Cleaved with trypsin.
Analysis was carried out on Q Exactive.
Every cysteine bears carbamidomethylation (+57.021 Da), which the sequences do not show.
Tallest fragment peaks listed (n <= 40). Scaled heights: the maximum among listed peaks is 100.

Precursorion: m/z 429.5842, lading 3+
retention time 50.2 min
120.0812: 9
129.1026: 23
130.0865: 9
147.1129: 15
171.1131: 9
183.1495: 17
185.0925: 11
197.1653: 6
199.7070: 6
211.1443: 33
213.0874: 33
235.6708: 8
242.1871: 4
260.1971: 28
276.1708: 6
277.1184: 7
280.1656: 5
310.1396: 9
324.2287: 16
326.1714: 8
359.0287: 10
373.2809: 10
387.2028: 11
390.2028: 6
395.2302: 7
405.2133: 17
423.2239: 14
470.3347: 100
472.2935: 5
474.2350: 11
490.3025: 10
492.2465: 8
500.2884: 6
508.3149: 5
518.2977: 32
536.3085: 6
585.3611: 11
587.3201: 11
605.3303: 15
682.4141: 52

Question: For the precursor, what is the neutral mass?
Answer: Multiplying (m/z − 1.00728) by 3 gives a neutral mass of 1285.731 Da.

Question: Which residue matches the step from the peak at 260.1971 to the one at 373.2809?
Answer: Taking the difference yields 113.0838, in agreement with leucine or isoleucine (L/I), residue mass 113.0841.

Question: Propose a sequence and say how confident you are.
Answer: KFELSPDPLLK (prob. 0.99)

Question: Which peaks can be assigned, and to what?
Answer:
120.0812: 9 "Imm-F"
129.1026: 23 "y1-H2O"
130.0865: 9 "y1-NH3"
147.1129: 15 "y1"
171.1131: 9 "none"
183.1495: 17 "internal PL-CO"
185.0925: 11 "internal SP"
197.1653: 6 "none"
199.7070: 6 "none"
211.1443: 33 "internal PL"
213.0874: 33 "internal PD"
235.6708: 8 "y4++"
242.1871: 4 "y2-H2O"
260.1971: 28 "y2"
276.1708: 6 "b2"
277.1184: 7 "internal FE"
280.1656: 5 "none"
310.1396: 9 "internal PDP"
324.2287: 16 "internal PLL"
326.1714: 8 "internal DPL"
359.0287: 10 "none"
373.2809: 10 "y3"
387.2028: 11 "b3-H2O"
390.2028: 6 "internal FEL"
395.2302: 7 "none"
405.2133: 17 "b3"
423.2239: 14 "internal PDPL"
470.3347: 100 "y4"
472.2935: 5 "none"
474.2350: 11 "none"
490.3025: 10 "a4"
492.2465: 8 "none"
500.2884: 6 "b4-H2O"
508.3149: 5 "none"
518.2977: 32 "b4"
536.3085: 6 "internal PDPLL"
585.3611: 11 "y5"
587.3201: 11 "b5-H2O"
605.3303: 15 "b5"
682.4141: 52 "y6"

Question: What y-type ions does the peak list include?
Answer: y1, y2, y3, y4, y5 and y6.

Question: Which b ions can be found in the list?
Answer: b2, b3, b4 and b5.

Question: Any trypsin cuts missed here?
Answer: 1 in total, after K1.

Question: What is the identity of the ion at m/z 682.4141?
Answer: m/z: 682.4141 | Ion: y6 | Description: the last 6 residues (PDPLLK), charge 1+